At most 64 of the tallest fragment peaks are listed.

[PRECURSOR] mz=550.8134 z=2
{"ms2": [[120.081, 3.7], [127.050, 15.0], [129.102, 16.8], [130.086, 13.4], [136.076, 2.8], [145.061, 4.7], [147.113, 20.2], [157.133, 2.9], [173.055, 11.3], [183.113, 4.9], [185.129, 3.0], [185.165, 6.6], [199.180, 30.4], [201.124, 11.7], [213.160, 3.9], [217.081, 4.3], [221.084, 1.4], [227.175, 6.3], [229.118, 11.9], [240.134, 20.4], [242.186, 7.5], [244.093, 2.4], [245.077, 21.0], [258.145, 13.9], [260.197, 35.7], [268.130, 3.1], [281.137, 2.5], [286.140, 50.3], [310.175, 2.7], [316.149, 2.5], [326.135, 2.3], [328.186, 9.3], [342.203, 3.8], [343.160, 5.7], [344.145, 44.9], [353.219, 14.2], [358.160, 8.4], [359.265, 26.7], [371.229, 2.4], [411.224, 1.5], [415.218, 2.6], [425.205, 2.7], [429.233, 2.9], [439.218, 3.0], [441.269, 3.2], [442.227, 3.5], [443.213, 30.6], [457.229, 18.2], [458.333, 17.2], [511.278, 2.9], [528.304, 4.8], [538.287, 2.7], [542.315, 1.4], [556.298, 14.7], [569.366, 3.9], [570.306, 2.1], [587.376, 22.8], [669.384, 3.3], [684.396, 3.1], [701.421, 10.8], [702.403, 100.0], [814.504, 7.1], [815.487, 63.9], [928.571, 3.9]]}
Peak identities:
| m/z | ion |
|---|---|
| 147.113 | y1 +K |
| 260.197 | y2 +L |
| 359.265 | y3 +V |
| 458.333 | y4 +V |
| 587.376 | y5 +E |
| 702.403 | y6 +N[Deamidated] |
| 815.487 | y7 +I |
| 928.571 | y8 +I |
| 173.055 | b2 +GD |
| 286.140 | b3 +I |
| 129.102 | y1-18 |
| 130.086 | y1-17 |
| 242.186 | y2-18 |
| 569.366 | y5-18 |
| 684.396 | y6-18 |
| 268.130 | b3-18 |
| 145.061 | a2 |
| 258.145 | a3 |
| 185.165 | internal-VL-28 |
| 199.180 | internal-II-28 |
| 201.124 | internal-DI-28 |
| 213.160 | internal-VL |
| 217.081 | internal-N[Deamidated]E-28 |
| 227.175 | internal-II |
| 229.118 | internal-DI |
| 245.077 | internal-N[Deamidated]E |
| 310.175 | internal-EVV-18 |
| 326.135 | internal-N[Deamidated]EV-18 |
| 328.186 | internal-EVV |
| 342.203 | internal-DII |
| 344.145 | internal-N[Deamidated]EV |
| 358.160 | internal-IN[Deamidated]E |
| 441.269 | internal-EVVL |
| 443.213 | internal-N[Deamidated]EVV |
| 457.229 | internal-DIIN[Deamidated] |
Potential peptides:
1) GDIIN[Deamidated]EVVLK 0.99
PTMs: deamidation on N5
Chemical formula: C49H85N11O17
Precursor mass error: -0.2 ppm
Protein's organism: Homo sapiens
Observed mass: 1099.612 Da
Stretches of unproven order: G1-D2

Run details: Sample organism: Homo sapiens. Enzyme used for proteolysis: trypsin. MS2 fragmentation method: HCD.